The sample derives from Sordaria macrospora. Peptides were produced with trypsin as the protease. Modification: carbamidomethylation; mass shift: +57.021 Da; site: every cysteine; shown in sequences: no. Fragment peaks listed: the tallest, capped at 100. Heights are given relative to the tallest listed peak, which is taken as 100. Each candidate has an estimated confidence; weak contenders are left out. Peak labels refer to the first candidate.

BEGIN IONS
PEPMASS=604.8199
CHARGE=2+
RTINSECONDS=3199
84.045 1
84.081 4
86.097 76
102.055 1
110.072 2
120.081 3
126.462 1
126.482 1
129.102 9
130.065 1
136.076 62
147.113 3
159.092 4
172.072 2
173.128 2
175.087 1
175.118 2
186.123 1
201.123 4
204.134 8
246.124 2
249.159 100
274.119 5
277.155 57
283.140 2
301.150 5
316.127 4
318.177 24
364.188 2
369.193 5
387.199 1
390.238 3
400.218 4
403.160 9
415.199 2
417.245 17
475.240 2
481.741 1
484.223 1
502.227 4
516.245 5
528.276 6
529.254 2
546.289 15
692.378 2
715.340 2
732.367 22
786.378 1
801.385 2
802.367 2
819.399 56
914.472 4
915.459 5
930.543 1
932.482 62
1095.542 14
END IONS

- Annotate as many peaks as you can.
  84.045 [E-H2O immonium], 84.081 [K-NH3 immonium], 86.097 [L/I immonium], 102.055 [E immonium], 129.102 [y1-H2O], 136.076 [Y immonium], 147.113 [y1], 159.092 [W immonium], 172.072 [int(NG)], 173.128 [int(LS-CO)], 186.123 [y2-H2O], 201.123 [int(LS)], 204.134 [y2], 246.124 [int(SW-CO)], 249.159 [a2], 274.119 [int(SW)], 277.155 [b2], 301.150 [y3-NH3], 316.127 [int(WE)], 318.177 [y3], 364.188 [int(YLS)], 390.238 [b3], 400.218 [y4-NH3], 403.160 [int(SWE)], 415.199 [int(WEV)], 417.245 [y4], 502.227 [int(SWEV)], 516.245 [int(LSWE)], 528.276 [y5-H2O], 546.289 [y5], 715.340 [y6-NH3], 732.367 [y6], 801.385 [y7-H2O], 802.367 [y7-NH3], 819.399 [y7], 914.472 [y8-H2O], 915.459 [y8-NH3], 932.482 [y8], 1095.542 [y9]

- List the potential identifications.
  IYLSWEVNGK, confident, 99%

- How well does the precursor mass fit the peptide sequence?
  From the calculated m/z, 604.8191, an error of +1.3 ppm follows.